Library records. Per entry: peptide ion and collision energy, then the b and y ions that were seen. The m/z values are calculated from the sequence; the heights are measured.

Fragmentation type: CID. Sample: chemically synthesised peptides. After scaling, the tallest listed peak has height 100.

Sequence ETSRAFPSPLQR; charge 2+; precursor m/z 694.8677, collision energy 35
231.098 : 1% b(2)
303.178 : 2% y(2)
349.203 : 1% y(6) 2+
395.198 : 3% b(7) 2+
416.262 : 1% y(3)
438.714 : 1% b(8) 2+
458.256 : 1% y(8) 2+
474.231 : 12% b(4)
487.241 : 2% b(9) 2+
513.314 : 14% y(4)
536.307 : 4% y(9) 2+
543.783 : 1% b(10) 2+
545.268 : 8% b(5)
579.823 : 8% y(10) 2+
600.346 : 6% y(5)
630.346 : 100% y(11) 2+
697.399 : 5% y(6)
789.389 : 3% b(7)
844.468 : 31% y(7)
876.421 : 20% b(8)
915.505 : 32% y(8)
973.474 : 1% b(9)
1071.606 : 1% y(9)
1086.558 : 14% b(10)
1214.616 : 24% b(11)
1259.686 : 1% y(11)

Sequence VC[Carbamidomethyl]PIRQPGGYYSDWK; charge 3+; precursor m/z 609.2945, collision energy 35
260.106 : 9% b(2)
268.129 : 1% y(4) 2+
313.676 : 1% b(5) 2+
333.192 : 3% y(2)
349.661 : 1% y(5) 2+
357.159 : 1% b(3)
377.705 : 1% b(6) 2+
426.231 : 1% b(7) 2+
448.219 : 1% y(3)
454.742 : 1% b(8) 2+
459.703 : 1% y(7) 2+
470.243 : 1% b(4)
483.253 : 1% b(9) 2+
535.251 : 1% y(4)
536.740 : 1% y(9) 2+
564.785 : 1% b(10) 2+
600.770 : 2% y(10) 2+
626.344 : 1% b(5)
646.316 : 1% b(11) 2+
678.820 : 1% y(11) 2+
689.832 : 1% b(12) 2+
698.314 : 1% y(5)
735.362 : 1% y(12) 2+
747.346 : 3% b(13) 2+
754.403 : 1% b(6)
783.889 : 100% y(13) 2+
840.385 : 1% b(14) 2+
851.456 : 1% b(7)
861.378 : 1% y(6)
863.904 : 1% y(14) 2+
908.477 : 1% b(8)
918.399 : 1% y(7)
965.499 : 1% b(9)
975.421 : 1% y(8)
1072.473 : 1% y(9)
1128.562 : 1% b(10)
1200.532 : 1% y(10)

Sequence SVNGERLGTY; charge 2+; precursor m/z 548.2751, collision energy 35
182.081 : 14% y(1)
187.108 : 19% b(2)
283.129 : 12% y(2)
301.151 : 8% b(3)
305.171 : 1% y(5) 2+
322.162 : 3% b(6) 2+
340.150 : 8% y(3)
358.172 : 2% b(4)
369.693 : 1% y(6) 2+
378.704 : 1% b(7) 2+
398.203 : 1% y(7) 2+
407.214 : 1% b(8) 2+
453.234 : 9% y(4)
455.225 : 82% y(8) 2+
457.738 : 21% b(9) 2+
487.215 : 4% b(5)
504.759 : 3% y(9) 2+
609.336 : 15% y(5)
643.316 : 16% b(6)
738.378 : 10% y(6)
756.400 : 20% b(7)
795.400 : 31% y(7)
813.421 : 13% b(8)
909.442 : 100% y(8)
914.469 : 24% b(9)

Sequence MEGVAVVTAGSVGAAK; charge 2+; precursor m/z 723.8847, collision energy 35
218.150 : 2% y(2)
261.090 : 9% b(2)
289.187 : 7% y(3)
318.112 : 10% b(3)
346.208 : 8% y(4)
381.211 : 1% y(9) 2+
417.180 : 17% b(4)
445.277 : 7% y(5)
480.280 : 2% y(11) 2+
488.217 : 16% b(5)
532.309 : 20% y(6)
565.332 : 2% y(13) 2+
587.286 : 39% b(6)
589.330 : 73% y(7)
593.843 : 7% y(14) 2+
658.364 : 12% y(15) 2+
660.367 : 41% y(8)
686.354 : 35% b(7)
761.415 : 80% y(9)
787.402 : 14% b(8)
858.439 : 31% b(9)
860.484 : 100% y(10)
915.460 : 11% b(10)
959.552 : 47% y(11)
1002.492 : 5% b(11)
1030.589 : 76% y(12)
1101.561 : 4% b(12)
1129.658 : 4% y(13)
1158.582 : 11% b(13)
1186.679 : 13% y(14)
1229.620 : 5% b(14)
1300.657 : 8% b(15)
1315.722 : 1% y(15)

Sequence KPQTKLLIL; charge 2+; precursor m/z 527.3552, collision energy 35
226.155 : 12% b(2)
228.134 : 1% b(4) 2+
245.186 : 14% y(2)
292.182 : 1% b(5) 2+
300.228 : 2% y(5) 2+
348.724 : 2% b(6) 2+
354.214 : 5% b(3)
358.270 : 2% y(3)
405.266 : 16% b(7) 2+
455.261 : 8% b(4)
461.808 : 100% b(8) 2+
463.308 : 36% y(8) 2+
471.354 : 14% y(4)
583.356 : 5% b(5)
599.449 : 2% y(5)
696.440 : 12% b(6)
700.497 : 5% y(6)
809.524 : 34% b(7)
828.555 : 5% y(7)
922.608 : 11% b(8)
925.608 : 13% y(8)

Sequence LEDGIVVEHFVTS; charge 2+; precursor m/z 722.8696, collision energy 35
207.098 : 5% y(2)
243.134 : 4% b(2)
306.166 : 1% y(3)
358.161 : 5% b(3)
360.172 : 1% y(6) 2+
415.182 : 4% b(4)
453.234 : 2% y(4)
459.240 : 2% y(8) 2+
496.756 : 5% b(9) 2+
528.266 : 14% b(5)
544.293 : 1% y(10) 2+
570.290 : 8% b(10) 2+
590.293 : 9% y(5)
601.806 : 2% y(11) 2+
619.824 : 27% b(11) 2+
627.335 : 13% b(6)
666.328 : 2% y(12) 2+
670.348 : 63% b(12) 2+
726.403 : 1% b(7)
818.404 : 24% y(7)
855.446 : 5% b(8)
917.473 : 41% y(8)
992.505 : 7% b(9)
1030.557 : 2% y(9)
1087.578 : 4% y(10)
1139.573 : 12% b(10)
1202.605 : 10% y(11)
1238.642 : 100% b(11)
1331.648 : 1% y(12)
1339.689 : 1% b(12)

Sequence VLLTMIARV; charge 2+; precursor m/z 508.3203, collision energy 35
213.160 : 40% b(2)
274.187 : 13% y(2)
295.178 : 1% y(5) 2+
326.244 : 16% b(3)
345.224 : 26% y(3)
402.244 : 14% y(7) 2+
427.292 : 20% b(4)
449.781 : 100% b(8) 2+
458.309 : 45% y(4)
558.332 : 21% b(5)
589.349 : 34% y(5)
671.416 : 12% b(6)
690.397 : 60% y(6)
742.453 : 8% b(7)
803.481 : 78% y(7)
898.554 : 11% b(8)
916.565 : 3% y(8)

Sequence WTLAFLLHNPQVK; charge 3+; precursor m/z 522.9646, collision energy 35
236.150 : 1% y(4) 2+
246.181 : 5% y(2)
288.134 : 11% b(2)
293.171 : 1% y(5) 2+
361.701 : 6% y(6) 2+
374.240 : 3% y(3)
401.218 : 3% b(3)
418.243 : 11% y(7) 2+
471.293 : 8% y(4)
472.255 : 6% b(4)
474.785 : 24% y(8) 2+
491.779 : 7% b(8) 2+
548.319 : 8% y(9) 2+
548.801 : 12% b(9) 2+
583.838 : 31% y(10) 2+
585.336 : 6% y(5)
597.327 : 1% b(10) 2+
619.324 : 2% b(5)
640.380 : 100% y(11) 2+
661.356 : 5% b(11) 2+
690.904 : 34% y(12) 2+
710.890 : 11% b(12) 2+
722.394 : 6% y(6)
732.408 : 3% b(6)
835.478 : 7% y(7)
845.492 : 2% b(7)
948.562 : 2% y(8)
1095.631 : 1% y(9)

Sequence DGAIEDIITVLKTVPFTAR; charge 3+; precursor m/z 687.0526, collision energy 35
244.093 : 11% b(3)
246.156 : 1% y(2)
296.166 : 4% y(5) 2+
345.700 : 1% y(6) 2+
347.204 : 1% y(3)
357.177 : 7% b(4)
396.224 : 1% y(7) 2+
460.272 : 3% y(8) 2+
486.219 : 3% b(5)
494.272 : 1% y(4)
516.814 : 1% y(9) 2+
566.348 : 2% y(10) 2+
591.325 : 61% y(5)
601.246 : 1% b(6)
616.872 : 7% y(11) 2+
634.858 : 2% b(12) 2+
673.414 : 4% y(12) 2+
690.393 : 1% y(6)
714.330 : 1% b(7)
729.956 : 4% y(13) 2+
734.917 : 11% b(14) 2+
783.443 : 1% b(15) 2+
787.469 : 18% y(14) 2+
791.441 : 6% y(7)
827.415 : 2% b(8)
851.991 : 100% y(15) 2+
856.977 : 1% b(16) 2+
907.501 : 1% b(17) 2+
908.533 : 63% y(16) 2+
919.536 : 1% y(8)
928.462 : 1% b(9)
944.051 : 4% y(17) 2+
1027.531 : 1% b(10)
1032.620 : 1% y(9)
1131.688 : 1% y(10)
1140.615 : 3% b(11)
1232.736 : 1% y(11)
1268.710 : 1% b(12)
1369.757 : 2% b(13)
1468.826 : 1% b(14)

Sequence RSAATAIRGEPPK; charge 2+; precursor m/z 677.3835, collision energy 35
244.140 : 4% b(2)
244.166 : 4% y(2)
315.178 : 1% b(3)
336.195 : 1% b(7) 2+
341.218 : 21% y(3)
342.195 : 3% y(6) 2+
386.215 : 1% b(4)
398.737 : 1% y(7) 2+
414.246 : 4% b(8) 2+
434.256 : 1% y(8) 2+
442.757 : 4% b(9) 2+
470.261 : 1% y(4)
484.780 : 5% y(9) 2+
487.262 : 1% b(5)
507.278 : 100% b(10) 2+
520.298 : 1% y(10) 2+
527.282 : 6% y(5)
555.804 : 4% b(11) 2+
555.817 : 4% y(11) 2+
558.299 : 2% b(6)
599.333 : 1% y(12) 2+
604.331 : 7% b(12) 2+
671.383 : 2% b(7)
683.383 : 1% y(6)
796.468 : 1% y(7)
827.485 : 4% b(8)
867.505 : 4% y(8)
884.506 : 5% b(9)
968.552 : 3% y(9)
1013.549 : 16% b(10)
1039.589 : 1% y(10)
1110.601 : 1% b(11)
1110.627 : 1% y(11)
1197.659 : 5% y(12)
1207.654 : 1% b(12)